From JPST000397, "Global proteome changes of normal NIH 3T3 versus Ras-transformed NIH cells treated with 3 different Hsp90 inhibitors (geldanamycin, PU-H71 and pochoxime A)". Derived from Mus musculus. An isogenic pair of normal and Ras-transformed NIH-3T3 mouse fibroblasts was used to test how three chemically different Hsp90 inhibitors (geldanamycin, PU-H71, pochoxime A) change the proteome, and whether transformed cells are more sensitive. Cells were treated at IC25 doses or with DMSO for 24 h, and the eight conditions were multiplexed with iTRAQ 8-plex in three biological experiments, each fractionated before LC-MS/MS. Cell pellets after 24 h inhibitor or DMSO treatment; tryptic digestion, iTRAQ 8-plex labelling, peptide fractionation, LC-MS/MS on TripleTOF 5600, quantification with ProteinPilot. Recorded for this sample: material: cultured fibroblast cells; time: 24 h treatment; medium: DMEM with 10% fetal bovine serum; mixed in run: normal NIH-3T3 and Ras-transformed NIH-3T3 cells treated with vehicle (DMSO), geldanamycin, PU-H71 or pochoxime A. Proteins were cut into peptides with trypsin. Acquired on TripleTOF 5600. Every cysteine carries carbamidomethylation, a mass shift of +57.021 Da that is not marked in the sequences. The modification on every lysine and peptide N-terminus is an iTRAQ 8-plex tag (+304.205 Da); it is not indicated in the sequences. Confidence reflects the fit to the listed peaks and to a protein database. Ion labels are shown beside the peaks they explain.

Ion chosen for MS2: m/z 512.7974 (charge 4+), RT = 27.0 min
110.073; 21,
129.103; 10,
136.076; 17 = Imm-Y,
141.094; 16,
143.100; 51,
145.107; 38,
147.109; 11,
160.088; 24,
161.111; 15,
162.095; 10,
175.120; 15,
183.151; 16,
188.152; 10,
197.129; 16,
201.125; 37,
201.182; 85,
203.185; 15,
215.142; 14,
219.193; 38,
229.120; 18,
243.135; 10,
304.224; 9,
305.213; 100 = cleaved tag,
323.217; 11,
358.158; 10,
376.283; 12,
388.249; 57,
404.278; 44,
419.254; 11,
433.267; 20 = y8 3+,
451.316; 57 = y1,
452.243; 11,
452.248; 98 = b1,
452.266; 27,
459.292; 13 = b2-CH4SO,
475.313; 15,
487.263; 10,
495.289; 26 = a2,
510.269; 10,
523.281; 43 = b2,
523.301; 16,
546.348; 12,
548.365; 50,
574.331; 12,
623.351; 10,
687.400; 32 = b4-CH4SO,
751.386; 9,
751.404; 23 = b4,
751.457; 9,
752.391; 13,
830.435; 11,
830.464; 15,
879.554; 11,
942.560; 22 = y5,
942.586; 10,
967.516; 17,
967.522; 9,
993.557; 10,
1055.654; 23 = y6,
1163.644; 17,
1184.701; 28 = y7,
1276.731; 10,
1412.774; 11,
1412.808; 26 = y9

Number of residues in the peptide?
Length: 12 residues.

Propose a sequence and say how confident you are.
M(ox)ALDIEIATYRK (99%)

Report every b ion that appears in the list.
b1, b2 and b4.

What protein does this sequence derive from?
Vimentin (Vim, P20152), residues 391 to 402 (not unique: other genes encoding it, 1).